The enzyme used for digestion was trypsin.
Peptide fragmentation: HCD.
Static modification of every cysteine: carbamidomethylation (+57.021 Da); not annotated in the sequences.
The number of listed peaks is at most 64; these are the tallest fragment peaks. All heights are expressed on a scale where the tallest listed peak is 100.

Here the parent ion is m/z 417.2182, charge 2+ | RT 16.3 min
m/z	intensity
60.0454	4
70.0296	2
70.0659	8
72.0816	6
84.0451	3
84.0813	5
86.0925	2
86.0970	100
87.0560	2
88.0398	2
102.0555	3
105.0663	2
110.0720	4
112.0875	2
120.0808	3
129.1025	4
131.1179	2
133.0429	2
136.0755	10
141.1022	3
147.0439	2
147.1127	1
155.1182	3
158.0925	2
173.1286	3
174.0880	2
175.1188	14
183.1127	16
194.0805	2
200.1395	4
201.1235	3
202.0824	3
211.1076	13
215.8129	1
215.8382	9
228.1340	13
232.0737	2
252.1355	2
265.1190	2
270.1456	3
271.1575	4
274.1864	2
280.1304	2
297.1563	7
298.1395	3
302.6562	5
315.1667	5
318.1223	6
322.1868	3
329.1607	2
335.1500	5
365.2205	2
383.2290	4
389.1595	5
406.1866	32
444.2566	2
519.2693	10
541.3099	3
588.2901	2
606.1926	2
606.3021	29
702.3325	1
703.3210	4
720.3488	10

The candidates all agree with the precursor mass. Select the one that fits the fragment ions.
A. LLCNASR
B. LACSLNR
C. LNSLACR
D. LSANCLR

LNSLACR (C).

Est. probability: 99%
Annotated peaks: 60.05 -> imm(S) | 86.10 -> imm(L/I) | 87.06 -> imm(N) | 112.09 -> imm(R-NH3) | 133.04 -> imm(C(cam)) | 158.09 -> y1-NH3 | 173.13 -> int SL-CO | 174.09 -> int NS-CO | 175.12 -> y1 | 183.11 -> int SL-H2O | 200.14 -> a2 | 201.12 -> int SL | 202.08 -> int NS | 211.11 -> b2-NH3 | 228.13 -> b2 | 232.07 -> int AC | 297.16 -> b3-H2O | 298.14 -> b3-NH3 | 315.17 -> b3 | 318.12 -> y2-NH3 | 335.15 -> y2 | 389.16 -> y3-NH3 | 406.19 -> y3 | 519.27 -> y4 | 588.29 -> y5-H2O | 606.30 -> y5 | 702.33 -> y6-H2O | 703.32 -> y6-NH3 | 720.35 -> y6